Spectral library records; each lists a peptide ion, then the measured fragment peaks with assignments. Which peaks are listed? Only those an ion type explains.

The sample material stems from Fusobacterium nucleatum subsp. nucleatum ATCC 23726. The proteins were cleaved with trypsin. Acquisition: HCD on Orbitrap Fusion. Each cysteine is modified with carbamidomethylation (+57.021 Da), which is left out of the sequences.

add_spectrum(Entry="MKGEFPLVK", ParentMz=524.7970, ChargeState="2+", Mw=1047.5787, mz=[104.053,120.081,129.102,130.086,147.113,228.171,243.117,246.182,260.143,310.213,334.141,345.669,358.214,431.194,450.764,456.319,457.283,459.277,462.236,516.283,593.277,603.388,732.430,771.441,789.452,803.414,917.546], rel=[11,5,100,16,23,5,2,15,4,9,6,2,4,7,4,28,3,7,3,4,4,10,2,5,34,4,7], label=["M immonium","F immonium","y_1-H2O","y_1-NH3","y_1","y_2-H2O","b_2-NH3","y_2","b_2","internal PLV","internal GEF","b_6++","internal FPL","internal GEFP","y_8-NH3++","y_4","internal FPLV","y_8++","internal KGEF","precursor-NH3++","b_5","y_5","y_6","y_7-H2O","y_7","b_7","y_8"])
Match probability: 0.99

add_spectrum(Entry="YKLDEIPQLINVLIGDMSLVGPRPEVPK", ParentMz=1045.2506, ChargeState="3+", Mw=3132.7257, mz=[226.119,226.155,229.119,244.166,245.077,270.182,292.166,327.203,339.203,341.220,357.214,358.162,405.250,440.288,452.288,486.257,520.278,566.331,569.333,631.309,649.319,665.399,713.905,734.410,744.395,762.405,822.485,879.506,978.576,987.518,1091.657,1100.601,1178.689,1186.674,1187.175,1213.674,1309.730,1424.757,1481.780,1594.861,1707.943,1921.052], rel=[61,8,15,52,11,16,37,21,67,10,10,42,23,11,36,9,13,29,9,9,28,42,10,22,8,74,22,75,40,21,15,19,37,21,39,8,32,17,100,53,32,13], label=["internal PQ","y_2-H2O","internal LD","y_2","internal DE","internal LVG","b_2","internal INV","internal IPQ","internal LIN","internal KLD","internal LDE","b_3","internal LINV","internal IPQL","internal KLDE","b_4","internal PQLIN","y_5","b_5-H2O","b_5","internal PQLINV","b_12++","a_6","b_6-H2O","b_6","y_7","y_8","y_9","b_8","y_10","b_9","y_11","y_22++","y_22++ isotope","b_10","y_12","y_13","y_14","y_15","y_16","y_18"])
Match probability: 0.99

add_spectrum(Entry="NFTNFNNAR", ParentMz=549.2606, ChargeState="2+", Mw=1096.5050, mz=[120.081,158.092,175.119,216.098,234.124,245.092,246.156,262.119,300.133,343.173,345.156,360.199,363.167,457.216,474.243,621.311,718.329,735.354,819.378,836.402], rel=[92,8,28,10,92,14,8,25,6,5,6,9,7,9,29,43,16,61,10,100], label=["F immonium","y_1-NH3","y_1","internal TN","a_2","b_2-NH3","y_2","b_2","internal NNA","y_3-NH3","b_3-H2O","y_3","b_3","y_4-NH3","y_4","y_5","y_6-NH3","y_6","y_7-NH3","y_7"])
Match probability: 0.99

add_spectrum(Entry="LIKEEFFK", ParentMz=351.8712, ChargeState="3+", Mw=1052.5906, mz=[101.107,102.055,120.081,129.102,130.086,147.113,199.181,231.098,240.135,241.082,249.124,258.145,259.093,267.149,276.171,277.119,294.182,295.144,369.177,387.188,388.151,405.213,405.706,406.161,441.250,534.256,552.282,570.292,681.324,699.334,827.428], rel=[3,2,80,100,42,51,9,7,5,6,5,3,21,7,6,4,27,2,3,2,4,2,2,6,8,3,3,4,5,9,4], label=["K immonium","E immonium","F immonium","y_1-H2O","y_1-NH3","y_1","a_2","internal EE-CO","internal KE-H2O","internal EE-H2O","internal EF-CO","internal KE","internal EE","internal FF-CO","y_2-H2O","internal EF","y_2","internal FF","internal KEE-H2O","internal KEE","internal EEF-H2O","y_6-H2O++","y_6-NH3++","internal EEF","y_3","internal KEEF","y_4-H2O","y_4","y_5-H2O","y_5","y_6"])
Match probability: 0.99

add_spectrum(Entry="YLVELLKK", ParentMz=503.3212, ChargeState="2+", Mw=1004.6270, mz=[102.055,129.102,130.086,136.076,147.113,185.165,199.181,201.124,213.160,215.139,225.124,227.176,229.119,242.187,243.134,249.160,257.198,275.208,277.155,342.203,356.219,358.213,388.293,455.288,501.377,612.409,630.420,729.489,842.574], rel=[2,36,6,100,12,6,4,3,4,9,2,2,17,13,8,66,4,17,21,27,4,3,9,8,10,4,13,31,10], label=["E immonium","y_1-H2O","y_1-NH3","Y immonium","y_1","internal LV-CO","internal LL-CO","internal VE-CO","internal LV","internal EL-CO","internal EL-H2O","internal LL","internal VE","internal LK","internal EL","a_2","y_2-H2O","y_2","b_2","internal LVE","internal ELL","b_3-H2O","y_3","internal LVEL","y_4","y_5-H2O","y_5","y_6","y_7"])
Match probability: 0.99